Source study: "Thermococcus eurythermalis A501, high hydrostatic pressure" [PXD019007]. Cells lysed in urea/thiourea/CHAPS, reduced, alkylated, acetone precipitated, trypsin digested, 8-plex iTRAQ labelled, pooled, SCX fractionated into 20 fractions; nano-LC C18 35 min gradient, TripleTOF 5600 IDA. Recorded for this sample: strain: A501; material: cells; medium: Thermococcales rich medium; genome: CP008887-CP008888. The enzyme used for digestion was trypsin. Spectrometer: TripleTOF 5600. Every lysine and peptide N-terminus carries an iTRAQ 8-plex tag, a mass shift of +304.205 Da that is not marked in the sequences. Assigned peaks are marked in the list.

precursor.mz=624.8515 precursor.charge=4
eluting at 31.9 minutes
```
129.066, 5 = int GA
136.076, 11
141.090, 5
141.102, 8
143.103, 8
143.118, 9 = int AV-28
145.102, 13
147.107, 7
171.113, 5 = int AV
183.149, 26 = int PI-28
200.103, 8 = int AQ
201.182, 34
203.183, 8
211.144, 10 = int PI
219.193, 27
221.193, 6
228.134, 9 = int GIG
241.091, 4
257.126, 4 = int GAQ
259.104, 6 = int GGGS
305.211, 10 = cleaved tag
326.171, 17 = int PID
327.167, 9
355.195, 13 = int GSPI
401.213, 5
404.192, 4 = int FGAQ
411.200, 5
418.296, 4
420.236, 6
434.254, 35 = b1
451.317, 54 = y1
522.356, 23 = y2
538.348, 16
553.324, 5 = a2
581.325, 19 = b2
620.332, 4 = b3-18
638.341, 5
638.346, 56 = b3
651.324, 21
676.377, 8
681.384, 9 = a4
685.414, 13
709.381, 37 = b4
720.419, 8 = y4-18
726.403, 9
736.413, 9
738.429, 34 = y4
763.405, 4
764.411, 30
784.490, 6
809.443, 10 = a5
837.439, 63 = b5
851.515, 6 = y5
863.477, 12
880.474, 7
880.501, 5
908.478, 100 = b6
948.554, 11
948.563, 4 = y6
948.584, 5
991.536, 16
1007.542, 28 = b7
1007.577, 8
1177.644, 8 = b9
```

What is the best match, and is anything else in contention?
EFGAQAVIGIGGGSPIDTAK [99%]

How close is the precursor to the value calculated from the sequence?
We calculate m/z 624.8534, so the error is -3.0 ppm.

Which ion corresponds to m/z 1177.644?
Ion b9 is the peak at m/z 1177.644: the first 9 residues (EFGAQAVIG), charge 1+.

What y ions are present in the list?
y1, y2, y4, y5 and y6.